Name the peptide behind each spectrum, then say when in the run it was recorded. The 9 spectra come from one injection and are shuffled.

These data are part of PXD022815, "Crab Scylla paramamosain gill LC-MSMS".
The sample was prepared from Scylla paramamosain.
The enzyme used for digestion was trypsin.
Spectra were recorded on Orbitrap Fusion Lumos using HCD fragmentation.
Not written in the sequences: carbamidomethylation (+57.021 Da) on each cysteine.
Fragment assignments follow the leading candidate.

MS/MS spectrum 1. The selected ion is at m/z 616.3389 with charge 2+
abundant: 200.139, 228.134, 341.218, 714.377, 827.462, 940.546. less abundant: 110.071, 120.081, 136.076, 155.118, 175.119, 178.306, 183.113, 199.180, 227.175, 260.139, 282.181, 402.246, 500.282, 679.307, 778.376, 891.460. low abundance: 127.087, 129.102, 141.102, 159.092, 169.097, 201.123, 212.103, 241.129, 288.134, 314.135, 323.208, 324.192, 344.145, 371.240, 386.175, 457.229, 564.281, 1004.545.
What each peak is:
- y1, 175.12
- a2, 200.14
- b2, 228.13
- b3-H2O, 323.21
- b3-NH3, 324.19
- b3, 341.22
- int. VDE, 344.15
- y3-CH4SO, 371.24
- int. IVDE, 457.23
- y4-CH4SO, 500.28
- y4, 564.28
- y5, 679.31
- y6-CH4SO, 714.38
- y6, 778.38
- y7-CH4SO, 827.46
- y7, 891.46
- y8-CH4SO, 940.55
- y8, 1004.55
Assignment: NLLIVDEIM[+15.9949]R
ID confidence: near certain, 99%
Recorded at 46.1 min

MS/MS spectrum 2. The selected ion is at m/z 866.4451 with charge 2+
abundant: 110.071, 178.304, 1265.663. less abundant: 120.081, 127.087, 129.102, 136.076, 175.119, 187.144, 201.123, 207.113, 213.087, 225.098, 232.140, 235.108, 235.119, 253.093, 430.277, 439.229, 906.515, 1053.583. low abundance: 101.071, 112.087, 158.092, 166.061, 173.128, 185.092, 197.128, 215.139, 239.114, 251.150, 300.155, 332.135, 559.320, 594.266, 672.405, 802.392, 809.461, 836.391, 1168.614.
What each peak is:
- immonium H, 110.07
- immonium R-NH3, 112.09
- immonium F, 120.08
- y1-NH3, 158.09
- y1, 175.12
- int. PD-CO, 185.09
- a2, 187.14
- b2-H2O, 197.13
- int. PD, 213.09
- b2, 215.14
- int. DH-CO, 225.10
- int. HP, 235.12
- int. HL, 251.15
- int. DH, 253.09
- y4, 430.28
- y5, 559.32
- int. PDFPH, 594.27
- y6, 672.41
- y7, 809.46
- y8, 906.52
- y9, 1053.58
- y10, 1168.61
- y11, 1265.66
Assignment: TLDHPDFPHLEVGVR
ID confidence: near certain, 99%
Recorded at 36.6 min

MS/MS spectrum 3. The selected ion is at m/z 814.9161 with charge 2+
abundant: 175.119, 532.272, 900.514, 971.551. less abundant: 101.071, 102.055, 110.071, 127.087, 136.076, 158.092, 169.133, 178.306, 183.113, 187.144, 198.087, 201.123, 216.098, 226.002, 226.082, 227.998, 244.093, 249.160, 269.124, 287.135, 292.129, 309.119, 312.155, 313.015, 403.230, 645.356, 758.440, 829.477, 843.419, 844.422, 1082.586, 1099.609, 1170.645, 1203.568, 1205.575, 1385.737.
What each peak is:
- immonium Q, 101.07
- immonium E, 102.06
- y1-NH3, 158.09
- y1, 175.12
- a2, 216.10
- b2-H2O, 226.08
- b2, 244.09
- y2-NH3, 287.14
- y3, 403.23
- y4, 532.27
- y5, 645.36
- y6, 758.44
- y7, 829.48
- y8, 900.51
- y9, 971.55
- y10-NH3, 1082.59
- y10, 1099.61
- y11, 1170.65
- y14, 1385.74
Assignment: NEGGTAQAAAIIEVER
ID confidence: near certain, 99%
Recorded at 32.9 min

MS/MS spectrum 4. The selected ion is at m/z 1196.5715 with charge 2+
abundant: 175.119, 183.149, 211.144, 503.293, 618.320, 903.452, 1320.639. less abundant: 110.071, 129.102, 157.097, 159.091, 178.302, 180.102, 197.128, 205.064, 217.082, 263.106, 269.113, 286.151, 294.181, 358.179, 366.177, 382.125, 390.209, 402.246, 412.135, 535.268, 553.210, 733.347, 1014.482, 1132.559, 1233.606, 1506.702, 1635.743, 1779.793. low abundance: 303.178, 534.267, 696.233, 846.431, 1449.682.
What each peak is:
- a2, 129.10
- b2, 157.10
- y1, 175.12
- int. PL-CO, 183.15
- int. VP, 197.13
- int. M[+15.9949]G, 205.06
- int. PL, 211.14
- int. SE, 217.08
- y2-NH3, 286.15
- y2, 303.18
- int. PLM[+15.9949], 358.18
- y3, 390.21
- y4, 503.29
- y5, 618.32
- y6, 733.35
- y7, 846.43
- y8, 903.45
- y9-NH3, 1014.48
- y10, 1132.56
- y11, 1233.61
- y12, 1320.64
- y13, 1449.68
- y14, 1506.70
- y15, 1635.74
- y17, 1779.79
Assignment: GVVPLM[+15.9949]GSEGESTTQGLDDLSQR
ID confidence: near certain, 99%
Recorded at 41.7 min

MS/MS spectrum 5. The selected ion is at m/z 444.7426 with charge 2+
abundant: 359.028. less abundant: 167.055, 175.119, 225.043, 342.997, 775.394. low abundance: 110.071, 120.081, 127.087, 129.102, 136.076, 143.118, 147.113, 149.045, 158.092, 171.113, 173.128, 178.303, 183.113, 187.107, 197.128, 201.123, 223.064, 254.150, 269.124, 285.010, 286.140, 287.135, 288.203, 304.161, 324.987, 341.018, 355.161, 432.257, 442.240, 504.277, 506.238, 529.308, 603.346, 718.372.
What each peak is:
- a2, 143.12
- y1-NH3, 158.09
- b2, 171.11
- y1, 175.12
- b3, 286.14
- y2-NH3, 287.14
- y2, 304.16
- y4, 504.28
- y5, 603.35
- y6, 718.37
- y7, 775.39
Assignment: IGDVTVER
ID confidence: near certain, 99%
Recorded at 16.7 min

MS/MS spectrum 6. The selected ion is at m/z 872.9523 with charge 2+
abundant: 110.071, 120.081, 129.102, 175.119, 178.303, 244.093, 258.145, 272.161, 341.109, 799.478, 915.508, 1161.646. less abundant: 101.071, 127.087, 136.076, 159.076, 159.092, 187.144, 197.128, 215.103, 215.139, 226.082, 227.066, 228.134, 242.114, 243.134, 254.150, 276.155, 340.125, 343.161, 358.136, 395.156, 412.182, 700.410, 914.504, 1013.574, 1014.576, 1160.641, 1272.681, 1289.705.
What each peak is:
- a1, 101.07
- immonium F, 120.08
- y1, 175.12
- b2-H2O, 226.08
- b2-NH3, 227.07
- int. VAG, 228.13
- b2, 244.09
- b3-H2O, 340.13
- b3-NH3, 341.11
- int. DVAG, 343.16
- b3, 358.14
- y7, 700.41
- y8, 799.48
- y9, 914.50
- y10, 1013.57
- y10 13C, 1014.58
- y11, 1160.64
Assignment: QDNVQFVDVAGVAQVR
ID confidence: near certain, 99%
Recorded at 44.6 min

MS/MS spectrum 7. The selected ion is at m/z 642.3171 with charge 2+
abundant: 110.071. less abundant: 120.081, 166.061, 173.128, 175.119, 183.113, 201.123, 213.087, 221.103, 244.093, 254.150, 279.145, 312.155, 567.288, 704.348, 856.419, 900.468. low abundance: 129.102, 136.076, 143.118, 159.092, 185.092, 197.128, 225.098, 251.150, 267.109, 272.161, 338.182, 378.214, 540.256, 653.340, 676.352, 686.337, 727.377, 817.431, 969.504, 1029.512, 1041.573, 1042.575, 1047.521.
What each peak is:
- immonium F, 120.08
- immonium Y, 136.08
- y1, 175.12
- b3, 244.09
- y2, 338.18
- y5, 727.38
- y6, 856.42
- y7, 969.50
Assignment: GADALEEFLYR
ID confidence: near certain, 99%
Recorded at 52.6 min

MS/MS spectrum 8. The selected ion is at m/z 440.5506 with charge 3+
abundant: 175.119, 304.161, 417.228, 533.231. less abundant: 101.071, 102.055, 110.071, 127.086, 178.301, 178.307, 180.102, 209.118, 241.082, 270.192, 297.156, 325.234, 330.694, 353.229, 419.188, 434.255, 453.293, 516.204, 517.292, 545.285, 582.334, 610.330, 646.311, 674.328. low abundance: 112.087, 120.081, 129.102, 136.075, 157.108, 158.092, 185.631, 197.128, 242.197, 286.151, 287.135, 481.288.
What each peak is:
- immonium Q, 101.07
- immonium E, 102.06
- immonium R-NH3, 112.09
- b2-NH3^2+, 127.09
- y1-H2O, 157.11
- y1-NH3, 158.09
- y1, 175.12
- b3^2+, 209.12
- a2, 242.20
- b2, 270.19
- y2-H2O, 286.15
- y2-NH3, 287.14
- y2, 304.16
- b3-CH4SO, 353.23
- b3, 417.23
- y3, 419.19
- b4-CH4SO, 481.29
- y4-NH3, 516.20
- a4, 517.29
- y4, 533.23
- b4, 545.29
- b5-CH4SO, 610.33
- y5, 646.31
- b5, 674.33
Assignment: RLM[+15.9949]QELNDER
ID confidence: near certain, 99%
Recorded at 13.7 min

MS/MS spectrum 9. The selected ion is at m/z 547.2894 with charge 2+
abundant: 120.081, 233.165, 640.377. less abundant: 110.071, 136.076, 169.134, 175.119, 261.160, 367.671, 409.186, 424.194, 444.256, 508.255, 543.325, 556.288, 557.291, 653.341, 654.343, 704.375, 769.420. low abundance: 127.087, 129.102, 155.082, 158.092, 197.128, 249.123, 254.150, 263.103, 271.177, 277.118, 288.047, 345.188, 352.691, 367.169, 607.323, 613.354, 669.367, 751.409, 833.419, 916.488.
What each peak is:
- immonium F, 120.08
- y1-NH3, 158.09
- y1, 175.12
- a2, 233.17
- b2, 261.16
- y3-CH4SO, 345.19
- y6^2+, 352.69
- y3, 409.19
- y4-CH4SO, 444.26
- y4, 508.26
- y5-CH4SO, 543.33
- y5, 607.32
- y6-CH4SO, 640.38
- y6, 704.38
- y7-CH4SO, 769.42
- y7, 833.42
- y8-CH4SO, 916.49
Assignment: LFEPVVSM[+15.9949]R
ID confidence: near certain, 99%
Recorded at 29.4 min